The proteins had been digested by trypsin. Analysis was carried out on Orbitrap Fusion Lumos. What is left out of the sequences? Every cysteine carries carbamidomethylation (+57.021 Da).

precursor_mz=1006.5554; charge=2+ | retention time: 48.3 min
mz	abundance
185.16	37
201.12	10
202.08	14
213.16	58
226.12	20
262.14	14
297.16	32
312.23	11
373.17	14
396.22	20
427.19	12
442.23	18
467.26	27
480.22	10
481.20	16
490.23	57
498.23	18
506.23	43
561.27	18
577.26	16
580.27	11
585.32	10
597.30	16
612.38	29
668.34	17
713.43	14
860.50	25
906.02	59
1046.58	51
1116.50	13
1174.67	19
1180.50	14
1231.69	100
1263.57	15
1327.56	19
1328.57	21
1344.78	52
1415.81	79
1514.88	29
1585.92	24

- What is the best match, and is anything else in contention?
  SNPGAAVAIGKWFTPGLGLR
Chance of being right: 99%
Could also be: n/a

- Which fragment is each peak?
  202.08  b2
226.12  int(PGA)
297.16  int(PGAA)
396.22  int(PGAAV)
427.19  b5
467.26  int(PGAAVA)
480.22  b6-18
481.20  b6-17
498.23  b6
580.27  b7-17
597.30  b7
612.38  y6
668.34  b8
713.43  y7
860.50  y8
906.02  y18^2+
1046.58  y9
1174.67  y10
1231.69  y11
1344.78  y12
1415.81  y13
1514.88  y14
1585.92  y15
Probably mixed in: IVVTDGVFSM[Oxidation]DGNVAPMDK [z=2] - b2 213.16, y2 262.14, b3 312.23, y4 490.23, y5 561.27, b6 585.32, y11 1180.50, y12 1327.56